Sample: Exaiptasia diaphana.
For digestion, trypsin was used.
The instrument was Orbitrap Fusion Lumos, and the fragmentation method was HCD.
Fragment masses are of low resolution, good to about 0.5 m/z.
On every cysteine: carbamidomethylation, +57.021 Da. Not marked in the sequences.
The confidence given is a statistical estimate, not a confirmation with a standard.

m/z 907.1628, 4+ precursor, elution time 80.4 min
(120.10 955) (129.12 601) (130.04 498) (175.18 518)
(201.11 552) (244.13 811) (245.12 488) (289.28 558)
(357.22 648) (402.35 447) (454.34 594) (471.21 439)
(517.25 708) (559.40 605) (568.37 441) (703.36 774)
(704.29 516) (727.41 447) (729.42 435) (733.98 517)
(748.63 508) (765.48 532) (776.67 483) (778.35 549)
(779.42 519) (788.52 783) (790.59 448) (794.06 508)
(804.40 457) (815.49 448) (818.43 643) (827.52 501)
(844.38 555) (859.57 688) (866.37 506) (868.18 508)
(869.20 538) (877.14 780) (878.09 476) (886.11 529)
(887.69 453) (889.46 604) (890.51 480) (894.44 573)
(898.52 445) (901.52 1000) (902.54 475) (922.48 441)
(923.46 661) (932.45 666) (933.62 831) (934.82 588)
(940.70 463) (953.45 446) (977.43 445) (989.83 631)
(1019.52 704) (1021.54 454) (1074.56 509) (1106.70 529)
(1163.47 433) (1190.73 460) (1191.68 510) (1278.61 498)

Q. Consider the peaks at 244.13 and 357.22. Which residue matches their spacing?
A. Peak-to-peak difference 113.09; matches leucine or isoleucine (L/I), residue mass 113.08.

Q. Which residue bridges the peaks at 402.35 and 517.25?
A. They sit 114.90 apart, and that matches aspartate (D) (residue mass 115.03).

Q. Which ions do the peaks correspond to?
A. 175.18 = y1; 289.28 = y2; 402.35 = y3; 517.25 = y4; 703.36 = y5; 818.43 = y6; 932.45 = y7; 1019.52 = y8; 1163.47 = y10; 244.13 = b2; 357.22 = b3; 827.52 = b7; 120.10 = imm F

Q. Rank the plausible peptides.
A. ENIDLQNIIDKVQTEFQCCGGGSSNDWDINR
Confidence: 99%

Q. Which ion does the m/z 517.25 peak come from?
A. For m/z 517.25, the assignment is y4: the last 4 residues (DINR), charge 1+.

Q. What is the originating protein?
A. Tetraspanin (A0A913XAW4), residues 132 to 162.